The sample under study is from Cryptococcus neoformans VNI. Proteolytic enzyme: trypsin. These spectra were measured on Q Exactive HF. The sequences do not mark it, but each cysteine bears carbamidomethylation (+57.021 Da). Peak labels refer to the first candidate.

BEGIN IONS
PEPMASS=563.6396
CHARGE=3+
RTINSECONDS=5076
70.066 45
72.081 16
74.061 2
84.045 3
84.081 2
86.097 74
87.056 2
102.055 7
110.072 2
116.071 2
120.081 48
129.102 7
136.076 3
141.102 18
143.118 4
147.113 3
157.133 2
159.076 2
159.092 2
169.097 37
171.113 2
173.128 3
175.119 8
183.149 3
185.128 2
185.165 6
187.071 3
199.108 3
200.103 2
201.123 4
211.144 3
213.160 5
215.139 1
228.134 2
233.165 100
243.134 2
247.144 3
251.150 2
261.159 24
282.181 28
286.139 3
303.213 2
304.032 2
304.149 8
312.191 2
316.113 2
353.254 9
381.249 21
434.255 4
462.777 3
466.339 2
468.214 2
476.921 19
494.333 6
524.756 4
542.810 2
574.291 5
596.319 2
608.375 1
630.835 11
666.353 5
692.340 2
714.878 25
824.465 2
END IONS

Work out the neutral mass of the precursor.
Result 1687.897 Da; calc: (m/z − 1.00728) × 3.

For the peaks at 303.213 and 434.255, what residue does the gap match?
Between the peaks lies a gap of 131.042, matching methionine (M), for which the residue mass is 131.040.

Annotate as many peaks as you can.
175.119 = y1 +R, 303.213 = y2 +K, 434.255 = y3 +M, 692.340 = y5 +EE, 468.214 = y7++ +NE, 524.756 = y8++ +I, 574.291 = y9++ +V, 630.835 = y10++ +L, 666.353 = y11++ +A, 714.878 = y12++ +P, 476.921 = y12+++, 261.159 = b2 +FI, 233.165 = a2, 141.102 = int. PA-CO, 157.133 = int. AL-CO, 169.097 = int. PA, 183.149 = int. IP-CO, 185.128 = int. AL, 185.165 = int. LV-CO, 211.144 = int. IP, 213.160 = int. LV, 228.134 = int. IN, 282.181 = int. IPA, 381.249 = int. PALV, 494.333 = int. PALVI, 608.375 = int. PALVIN, 70.066 = imm(P), 72.081 = imm(V), 84.045 = imm(E-H2O), 84.081 = imm(K-NH3), 86.097 = imm(L/I), 87.056 = imm(N), 102.055 = imm(E), 120.081 = imm(F)

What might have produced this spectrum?
FIPALVINEEEMKR, confident